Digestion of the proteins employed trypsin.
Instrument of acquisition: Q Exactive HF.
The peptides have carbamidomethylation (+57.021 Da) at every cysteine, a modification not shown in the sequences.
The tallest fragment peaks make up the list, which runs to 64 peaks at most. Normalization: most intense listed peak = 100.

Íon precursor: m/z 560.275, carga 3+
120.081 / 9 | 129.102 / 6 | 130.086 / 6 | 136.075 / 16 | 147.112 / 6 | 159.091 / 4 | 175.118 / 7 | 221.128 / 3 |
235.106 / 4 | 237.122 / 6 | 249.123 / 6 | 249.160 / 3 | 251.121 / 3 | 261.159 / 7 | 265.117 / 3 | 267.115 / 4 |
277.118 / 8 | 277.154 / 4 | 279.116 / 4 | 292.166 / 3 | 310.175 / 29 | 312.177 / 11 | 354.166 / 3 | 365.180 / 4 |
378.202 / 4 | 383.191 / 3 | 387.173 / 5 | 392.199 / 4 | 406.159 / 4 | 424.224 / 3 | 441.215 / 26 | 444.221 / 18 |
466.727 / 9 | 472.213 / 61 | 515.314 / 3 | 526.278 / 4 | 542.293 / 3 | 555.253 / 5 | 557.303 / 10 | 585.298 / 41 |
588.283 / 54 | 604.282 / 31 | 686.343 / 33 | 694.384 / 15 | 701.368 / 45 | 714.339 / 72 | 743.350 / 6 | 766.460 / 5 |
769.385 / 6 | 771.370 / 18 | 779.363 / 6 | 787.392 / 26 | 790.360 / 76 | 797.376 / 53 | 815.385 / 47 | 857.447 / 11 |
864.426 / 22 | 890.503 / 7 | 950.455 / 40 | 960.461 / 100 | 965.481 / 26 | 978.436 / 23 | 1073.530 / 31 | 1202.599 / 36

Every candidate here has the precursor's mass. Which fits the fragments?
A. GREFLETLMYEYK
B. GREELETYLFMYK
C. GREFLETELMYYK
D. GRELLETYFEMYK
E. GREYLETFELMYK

Candidate B, GREELETYLFMYK.

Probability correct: 99%
Peak assignments: 147.112 y(1), 310.175 y(2), 441.215 y(3), 588.283 y(4), 701.368 y(5), 864.426 y(6), 965.481 y(7), 472.213 b(4), 585.298 b(5), 714.339 b(6), 815.385 b(7), 129.102 y(1)-H2O, 130.086 y(1)-NH3, 292.166 y(2)-H2O, 797.376 b(7)-H2O, 1073.530 b(9)-H2O, 444.221 a(4), 557.303 a(5), 686.343 a(6), 787.392 a(7), 237.122 TY-CO internal, 249.160 YL-CO internal, 251.121 FM-CO internal, 261.159 LF internal, 265.117 TY internal, 277.154 YL internal, 279.116 FM internal, 378.202 TYL internal, 392.199 LFM internal, 424.224 YLF internal, 120.081 F immonium, 136.075 Y immonium